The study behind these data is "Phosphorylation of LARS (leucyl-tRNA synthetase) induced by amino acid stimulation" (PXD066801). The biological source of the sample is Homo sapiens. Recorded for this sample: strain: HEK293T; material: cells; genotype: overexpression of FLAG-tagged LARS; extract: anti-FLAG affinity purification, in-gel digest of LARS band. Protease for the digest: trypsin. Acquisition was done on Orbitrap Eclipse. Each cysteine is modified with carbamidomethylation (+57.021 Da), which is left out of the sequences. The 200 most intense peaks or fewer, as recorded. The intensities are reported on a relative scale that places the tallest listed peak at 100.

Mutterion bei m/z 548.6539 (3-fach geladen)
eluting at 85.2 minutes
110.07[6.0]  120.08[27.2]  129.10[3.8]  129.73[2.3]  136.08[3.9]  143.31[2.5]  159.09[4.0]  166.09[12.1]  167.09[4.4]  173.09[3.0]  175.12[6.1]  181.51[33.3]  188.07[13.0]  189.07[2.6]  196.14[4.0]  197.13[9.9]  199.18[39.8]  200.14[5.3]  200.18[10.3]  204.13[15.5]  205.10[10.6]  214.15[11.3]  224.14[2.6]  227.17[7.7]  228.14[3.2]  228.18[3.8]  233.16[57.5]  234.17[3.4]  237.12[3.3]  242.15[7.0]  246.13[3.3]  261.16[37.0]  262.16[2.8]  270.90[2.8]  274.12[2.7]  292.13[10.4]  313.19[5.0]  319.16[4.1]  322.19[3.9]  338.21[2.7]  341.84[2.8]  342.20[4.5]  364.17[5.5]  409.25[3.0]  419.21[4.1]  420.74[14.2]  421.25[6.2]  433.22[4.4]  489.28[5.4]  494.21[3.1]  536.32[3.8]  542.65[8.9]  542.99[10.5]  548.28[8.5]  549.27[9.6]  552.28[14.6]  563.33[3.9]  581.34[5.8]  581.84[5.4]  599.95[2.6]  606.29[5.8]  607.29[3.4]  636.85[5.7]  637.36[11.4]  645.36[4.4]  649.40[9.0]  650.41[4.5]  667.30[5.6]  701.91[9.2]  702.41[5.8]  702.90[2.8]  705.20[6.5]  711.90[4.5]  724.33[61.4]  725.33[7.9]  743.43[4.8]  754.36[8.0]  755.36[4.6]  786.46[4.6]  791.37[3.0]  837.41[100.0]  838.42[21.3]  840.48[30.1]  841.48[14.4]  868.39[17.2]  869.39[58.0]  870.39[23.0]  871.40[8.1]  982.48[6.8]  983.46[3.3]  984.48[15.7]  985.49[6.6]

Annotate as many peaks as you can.
204.13 = y2, 319.16 = y3, 743.43 = y7, 840.48 = y8, 420.74 = y8++, 489.28 = y9++, 581.34 = y11++, 645.36 = y12++, 701.91 = y13++, 242.15 = b2, 129.10 = y1-H2O, 636.85 = y12-NH3++, 224.14 = b2-H2O, 338.21 = b3-NH3, 536.32 = b5-H2O, 649.40 = b6-H2O, 786.46 = b7-H2O, 711.90 = b13-H2O++, 214.15 = a2, 542.65 = precursor-H2O+++, 542.99 = precursor-NH3+++, 313.19 = int(LQA), 322.19 = int(ALH), 409.25 = int(PPLT), 637.36 = int(PPLTID), 110.07 = immonium H, 421.25 = y8++ M+1, 581.84 = y11++ M+1, 650.41 = b6-H2O M+1, 702.41 = y13++ M+1, 841.48 = y8 M+1

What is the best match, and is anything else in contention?
QILQALHPPLTIDGK [very high]

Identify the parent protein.
RNA-binding protein 10 (RBM10, P98175), residues 361 to 375.

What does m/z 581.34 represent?
For m/z 581.34, the assignment is y11++: the last 11 residues (ALHPPLTIDGK), charge 2+.

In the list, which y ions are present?
y2, y3, y7, y8, y9, y11, y12 and y13.

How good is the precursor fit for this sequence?
The calculated m/z comes out at 548.6542, for an error of -0.5 ppm.